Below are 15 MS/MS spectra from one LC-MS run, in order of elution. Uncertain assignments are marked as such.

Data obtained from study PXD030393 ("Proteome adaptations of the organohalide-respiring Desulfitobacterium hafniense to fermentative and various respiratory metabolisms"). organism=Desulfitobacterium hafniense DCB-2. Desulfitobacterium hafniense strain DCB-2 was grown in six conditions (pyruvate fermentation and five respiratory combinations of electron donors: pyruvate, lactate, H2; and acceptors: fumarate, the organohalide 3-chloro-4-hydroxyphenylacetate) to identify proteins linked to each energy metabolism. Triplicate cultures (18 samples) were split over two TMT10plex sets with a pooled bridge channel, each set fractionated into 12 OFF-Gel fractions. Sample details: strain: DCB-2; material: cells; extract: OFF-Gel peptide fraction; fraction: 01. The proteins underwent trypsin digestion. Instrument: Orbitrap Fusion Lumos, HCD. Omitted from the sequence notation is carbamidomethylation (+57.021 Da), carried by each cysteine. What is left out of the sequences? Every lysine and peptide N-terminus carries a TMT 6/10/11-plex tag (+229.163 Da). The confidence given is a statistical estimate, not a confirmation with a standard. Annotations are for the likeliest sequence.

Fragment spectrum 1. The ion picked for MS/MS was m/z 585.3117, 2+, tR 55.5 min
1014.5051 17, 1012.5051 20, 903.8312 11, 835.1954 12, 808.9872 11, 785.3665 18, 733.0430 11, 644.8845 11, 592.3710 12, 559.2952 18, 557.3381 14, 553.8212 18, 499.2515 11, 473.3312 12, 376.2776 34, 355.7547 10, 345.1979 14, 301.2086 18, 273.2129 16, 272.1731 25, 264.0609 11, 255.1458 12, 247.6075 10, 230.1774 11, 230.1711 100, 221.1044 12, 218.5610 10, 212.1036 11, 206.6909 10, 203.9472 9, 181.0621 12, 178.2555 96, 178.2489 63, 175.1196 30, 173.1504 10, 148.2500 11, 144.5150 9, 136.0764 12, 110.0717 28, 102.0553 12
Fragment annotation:
y1	175.12
whole tag	230.17
y2-17	255.15
y2	272.17
b1	345.20
b5	785.37
Peptide: DDNPNLPR
Est. probability: 0.60

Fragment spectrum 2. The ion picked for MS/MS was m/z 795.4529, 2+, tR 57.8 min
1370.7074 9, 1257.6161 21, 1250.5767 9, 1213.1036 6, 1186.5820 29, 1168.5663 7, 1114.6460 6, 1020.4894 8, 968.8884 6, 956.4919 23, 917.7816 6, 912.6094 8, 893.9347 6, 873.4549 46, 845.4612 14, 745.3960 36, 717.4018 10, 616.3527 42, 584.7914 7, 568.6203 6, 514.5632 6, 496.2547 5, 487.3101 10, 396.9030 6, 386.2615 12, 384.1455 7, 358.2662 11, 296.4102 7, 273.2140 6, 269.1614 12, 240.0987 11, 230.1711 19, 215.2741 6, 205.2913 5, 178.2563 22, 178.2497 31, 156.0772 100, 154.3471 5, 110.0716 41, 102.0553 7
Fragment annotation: no assignments
Peptide: unknown

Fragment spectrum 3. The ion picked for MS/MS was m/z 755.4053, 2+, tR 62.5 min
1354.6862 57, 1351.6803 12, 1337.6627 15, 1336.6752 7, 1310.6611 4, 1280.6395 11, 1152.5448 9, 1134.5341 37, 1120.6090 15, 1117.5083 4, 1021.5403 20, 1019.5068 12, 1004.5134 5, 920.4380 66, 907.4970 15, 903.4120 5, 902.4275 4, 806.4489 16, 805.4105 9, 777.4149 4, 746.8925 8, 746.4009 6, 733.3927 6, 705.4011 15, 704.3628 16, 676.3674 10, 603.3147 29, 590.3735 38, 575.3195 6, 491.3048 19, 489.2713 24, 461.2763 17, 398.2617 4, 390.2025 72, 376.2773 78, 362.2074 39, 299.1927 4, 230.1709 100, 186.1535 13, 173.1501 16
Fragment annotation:
whole tag	230.17
y1	376.28
y2	491.30
y3	590.37
p-18^2	746.40
p-17^2	746.89
b5-18	902.43
b5-17	903.41
b5	920.44
b6	1019.51
b7-17	1117.51
b7	1134.53
Peptide: EEM(+15.99)ERVDK
Est. probability: 0.30

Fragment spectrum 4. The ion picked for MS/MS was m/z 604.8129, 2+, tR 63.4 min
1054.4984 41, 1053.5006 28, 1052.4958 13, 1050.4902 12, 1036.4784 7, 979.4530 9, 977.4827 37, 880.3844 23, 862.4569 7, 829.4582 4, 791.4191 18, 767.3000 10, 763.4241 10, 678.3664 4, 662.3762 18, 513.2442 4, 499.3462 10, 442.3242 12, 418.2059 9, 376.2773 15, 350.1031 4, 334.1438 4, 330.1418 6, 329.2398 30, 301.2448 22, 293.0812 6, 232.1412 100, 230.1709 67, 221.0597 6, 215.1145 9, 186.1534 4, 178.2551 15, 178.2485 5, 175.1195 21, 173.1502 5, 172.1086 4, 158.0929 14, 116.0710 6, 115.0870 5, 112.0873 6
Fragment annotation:
Imm-R-17	112.09
y1-17	158.09
y1	175.12
y2-17	215.11
whole tag	230.17
y2	232.14
y3-17	330.14
b6	862.46
b7	977.48
Peptide: M(+15.99)AAELTDGR
Est. probability: 0.55

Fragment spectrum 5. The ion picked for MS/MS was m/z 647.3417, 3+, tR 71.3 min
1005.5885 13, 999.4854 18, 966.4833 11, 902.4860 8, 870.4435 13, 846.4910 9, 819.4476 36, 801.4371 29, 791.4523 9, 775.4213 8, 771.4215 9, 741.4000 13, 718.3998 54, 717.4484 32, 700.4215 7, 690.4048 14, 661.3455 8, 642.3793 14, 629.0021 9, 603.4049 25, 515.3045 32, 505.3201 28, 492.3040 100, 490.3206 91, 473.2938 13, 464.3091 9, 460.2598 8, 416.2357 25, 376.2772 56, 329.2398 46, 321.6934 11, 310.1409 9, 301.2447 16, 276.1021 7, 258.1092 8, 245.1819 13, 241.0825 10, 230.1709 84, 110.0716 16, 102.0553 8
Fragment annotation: no assignments
Peptide: unidentified
A peptide near this m/z would explain some peaks: VYPETM(+15.99)QENINK, 3+, precursor 647.35. Ions: y1 376.28, y2 490.32, b2 492.30, y3 603.40, y4 717.45, b4 718.40, b5 819.45, y5 846.49, b6 966.48

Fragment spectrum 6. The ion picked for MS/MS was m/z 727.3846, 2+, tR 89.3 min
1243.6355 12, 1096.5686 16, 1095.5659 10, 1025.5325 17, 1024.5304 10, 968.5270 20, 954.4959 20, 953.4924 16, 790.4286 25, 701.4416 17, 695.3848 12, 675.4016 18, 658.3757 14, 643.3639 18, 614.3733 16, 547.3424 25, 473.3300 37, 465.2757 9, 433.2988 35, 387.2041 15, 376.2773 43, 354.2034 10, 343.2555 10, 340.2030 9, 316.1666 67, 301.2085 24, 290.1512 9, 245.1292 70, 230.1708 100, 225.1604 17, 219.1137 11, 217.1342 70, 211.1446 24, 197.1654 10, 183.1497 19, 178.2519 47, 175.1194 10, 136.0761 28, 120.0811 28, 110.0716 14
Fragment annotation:
Imm-F	120.08
y1	175.12
whole tag	230.17
b1	343.26
b4	614.37
p-64^2	695.38
Peptide: IVGDM(+15.99)LEEFR
Est. probability: 0.55

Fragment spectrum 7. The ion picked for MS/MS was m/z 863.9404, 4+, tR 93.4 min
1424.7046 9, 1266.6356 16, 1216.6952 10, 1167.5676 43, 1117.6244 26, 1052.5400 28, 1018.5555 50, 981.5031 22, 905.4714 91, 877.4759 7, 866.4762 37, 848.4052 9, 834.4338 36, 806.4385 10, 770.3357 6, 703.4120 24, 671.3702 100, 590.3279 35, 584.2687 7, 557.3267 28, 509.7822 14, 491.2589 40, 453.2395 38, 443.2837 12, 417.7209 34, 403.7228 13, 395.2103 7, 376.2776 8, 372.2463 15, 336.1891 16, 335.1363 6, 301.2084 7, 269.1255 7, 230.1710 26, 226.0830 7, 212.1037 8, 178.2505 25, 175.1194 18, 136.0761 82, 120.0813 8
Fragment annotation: no assignments
Peptide: unknown

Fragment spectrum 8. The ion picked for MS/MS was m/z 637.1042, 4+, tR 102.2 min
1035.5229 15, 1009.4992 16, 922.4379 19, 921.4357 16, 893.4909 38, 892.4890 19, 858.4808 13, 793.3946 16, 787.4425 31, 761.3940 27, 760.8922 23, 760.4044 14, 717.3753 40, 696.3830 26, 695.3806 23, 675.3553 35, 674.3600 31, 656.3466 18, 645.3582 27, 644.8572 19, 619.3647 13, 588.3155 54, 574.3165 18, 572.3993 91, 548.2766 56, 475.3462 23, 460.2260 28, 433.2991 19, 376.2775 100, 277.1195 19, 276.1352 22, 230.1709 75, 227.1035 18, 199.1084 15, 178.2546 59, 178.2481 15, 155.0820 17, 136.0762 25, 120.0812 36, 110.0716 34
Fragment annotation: no assignments
Peptide: unknown

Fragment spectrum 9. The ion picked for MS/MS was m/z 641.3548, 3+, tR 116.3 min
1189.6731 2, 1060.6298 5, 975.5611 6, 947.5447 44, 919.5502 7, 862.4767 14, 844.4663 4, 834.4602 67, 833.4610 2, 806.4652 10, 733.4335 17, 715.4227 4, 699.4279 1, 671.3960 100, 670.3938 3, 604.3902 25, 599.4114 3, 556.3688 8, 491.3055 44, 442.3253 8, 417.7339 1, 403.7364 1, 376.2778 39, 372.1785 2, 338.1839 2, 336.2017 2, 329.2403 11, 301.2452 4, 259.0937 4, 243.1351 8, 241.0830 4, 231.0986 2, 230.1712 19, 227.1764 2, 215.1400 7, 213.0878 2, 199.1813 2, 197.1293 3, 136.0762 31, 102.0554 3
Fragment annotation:
Imm-E	102.06
Imm-Y	136.08
whole tag	230.17
y2	338.18
b5	699.43
Peptide: AVLGETITQVIDDYR
Est. probability: 0.35
Likely also present: VLNDYLLEELDK, 3+, precursor 641.37. Ions: y1 376.28, b2 442.33, y2 491.31, b3 556.37, y3 604.39, b4 671.40, y4 733.43, b5 834.46, y5 862.48, b6 947.54, y6 975.56, b7 1060.63, b8 1189.67

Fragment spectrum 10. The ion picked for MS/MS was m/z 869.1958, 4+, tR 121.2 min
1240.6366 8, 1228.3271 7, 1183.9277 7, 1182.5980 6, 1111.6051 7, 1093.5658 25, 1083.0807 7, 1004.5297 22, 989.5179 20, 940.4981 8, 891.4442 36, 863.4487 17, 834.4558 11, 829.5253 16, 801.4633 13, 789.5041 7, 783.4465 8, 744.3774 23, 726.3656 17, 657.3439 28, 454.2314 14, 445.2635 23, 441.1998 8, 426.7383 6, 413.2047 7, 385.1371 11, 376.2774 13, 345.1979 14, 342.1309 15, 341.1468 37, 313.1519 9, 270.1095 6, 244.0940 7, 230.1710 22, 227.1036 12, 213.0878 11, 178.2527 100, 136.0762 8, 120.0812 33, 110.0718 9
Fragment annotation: no assignments
Peptide: no reliable match

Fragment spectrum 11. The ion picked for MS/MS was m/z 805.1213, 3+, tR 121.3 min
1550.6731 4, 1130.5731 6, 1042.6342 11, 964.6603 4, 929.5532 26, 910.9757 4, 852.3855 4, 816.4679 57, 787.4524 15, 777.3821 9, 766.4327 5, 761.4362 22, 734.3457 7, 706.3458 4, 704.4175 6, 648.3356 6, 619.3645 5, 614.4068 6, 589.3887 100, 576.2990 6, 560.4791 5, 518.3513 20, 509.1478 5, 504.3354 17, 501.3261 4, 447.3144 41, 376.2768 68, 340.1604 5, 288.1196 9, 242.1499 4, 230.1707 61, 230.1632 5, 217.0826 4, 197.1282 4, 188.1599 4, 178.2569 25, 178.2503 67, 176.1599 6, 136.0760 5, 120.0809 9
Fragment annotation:
Imm-F	120.08
Imm-Y	136.08
whole tag	230.17
y1	376.28
b3	501.33
y2	504.34
b4	614.41
y3	619.36
y4	766.43
b6	816.47
b7	929.55
b8	1042.63
y7	1130.57
Peptide: GLTLSDLIIQSNYFDQK
Est. probability: 0.99

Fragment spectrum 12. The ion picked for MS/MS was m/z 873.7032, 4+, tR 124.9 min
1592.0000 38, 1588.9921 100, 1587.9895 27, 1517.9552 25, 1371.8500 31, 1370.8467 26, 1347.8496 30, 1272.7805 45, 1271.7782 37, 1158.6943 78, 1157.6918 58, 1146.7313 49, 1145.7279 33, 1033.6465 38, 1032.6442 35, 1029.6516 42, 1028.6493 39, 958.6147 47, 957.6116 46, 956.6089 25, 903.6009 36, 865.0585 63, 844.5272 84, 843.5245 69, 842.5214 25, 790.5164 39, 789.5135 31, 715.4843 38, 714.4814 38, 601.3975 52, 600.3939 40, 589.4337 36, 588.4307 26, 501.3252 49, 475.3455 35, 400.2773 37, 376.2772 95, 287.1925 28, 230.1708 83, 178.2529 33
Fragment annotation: no assignments
Peptide: not identified

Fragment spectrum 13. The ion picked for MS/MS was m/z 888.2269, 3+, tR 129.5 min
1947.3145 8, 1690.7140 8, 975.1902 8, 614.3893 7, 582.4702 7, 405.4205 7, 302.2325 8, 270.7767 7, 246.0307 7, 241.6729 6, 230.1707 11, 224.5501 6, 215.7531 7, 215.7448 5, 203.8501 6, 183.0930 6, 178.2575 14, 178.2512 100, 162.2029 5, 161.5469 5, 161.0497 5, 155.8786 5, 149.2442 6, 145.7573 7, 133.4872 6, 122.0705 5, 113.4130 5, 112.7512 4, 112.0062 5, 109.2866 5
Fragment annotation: no assignments
Peptide: none found

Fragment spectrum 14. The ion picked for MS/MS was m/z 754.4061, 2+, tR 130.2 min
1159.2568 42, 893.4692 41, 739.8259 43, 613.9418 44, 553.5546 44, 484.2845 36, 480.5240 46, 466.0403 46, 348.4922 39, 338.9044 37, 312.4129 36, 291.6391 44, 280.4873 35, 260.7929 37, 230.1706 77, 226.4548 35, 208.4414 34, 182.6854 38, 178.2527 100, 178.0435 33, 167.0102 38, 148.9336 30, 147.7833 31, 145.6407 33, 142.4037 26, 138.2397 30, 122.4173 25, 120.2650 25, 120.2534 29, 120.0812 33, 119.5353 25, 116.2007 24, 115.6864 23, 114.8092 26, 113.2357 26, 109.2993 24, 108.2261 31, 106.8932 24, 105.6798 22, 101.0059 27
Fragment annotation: no assignments
Peptide: no peptide assigned

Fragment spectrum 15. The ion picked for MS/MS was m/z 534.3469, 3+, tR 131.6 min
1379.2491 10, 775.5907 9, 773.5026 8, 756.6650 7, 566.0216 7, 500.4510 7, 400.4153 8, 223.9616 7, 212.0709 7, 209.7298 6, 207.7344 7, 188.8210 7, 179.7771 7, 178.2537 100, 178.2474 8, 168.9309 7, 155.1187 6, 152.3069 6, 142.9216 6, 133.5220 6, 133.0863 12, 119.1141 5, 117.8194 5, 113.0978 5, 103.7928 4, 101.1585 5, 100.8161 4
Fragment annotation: no assignments
Peptide: unknown